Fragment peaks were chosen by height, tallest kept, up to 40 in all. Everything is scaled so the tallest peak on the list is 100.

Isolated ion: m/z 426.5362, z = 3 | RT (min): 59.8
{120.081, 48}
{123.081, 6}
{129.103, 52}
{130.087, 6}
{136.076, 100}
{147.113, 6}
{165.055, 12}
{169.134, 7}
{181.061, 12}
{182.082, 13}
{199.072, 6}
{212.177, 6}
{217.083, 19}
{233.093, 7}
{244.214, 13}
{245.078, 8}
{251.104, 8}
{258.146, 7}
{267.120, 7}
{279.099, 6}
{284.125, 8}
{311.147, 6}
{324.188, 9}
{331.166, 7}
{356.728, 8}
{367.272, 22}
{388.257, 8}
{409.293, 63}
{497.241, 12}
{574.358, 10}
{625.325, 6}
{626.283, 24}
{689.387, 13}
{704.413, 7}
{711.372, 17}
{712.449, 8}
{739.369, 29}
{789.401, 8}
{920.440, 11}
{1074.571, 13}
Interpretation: DELMSRHNIY
Probability: 0.90
Modifications: none
Molecular formula: C54H84N16O18S
Theoretical neutral mass: 1276.5870 Da
Bond coverage: 4 of 9
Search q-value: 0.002
Taxon: Homo sapiens
Measured neutral mass: 1276.587 Da
Annotated peaks:
imm Y	136.076
y1	182.082
a2	217.083
b2	245.078
y6	789.401
y7	920.440

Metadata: Sample source (organism): Homo sapiens. Sample details: material: lung tumor tissue; clinical group: non-small cell lung carcinoma; extract: MHC class I immunoprecipitation (W6/32), eluted peptides. Measurement was carried out with no protease digestion. The instrument in this experiment was orbitrap.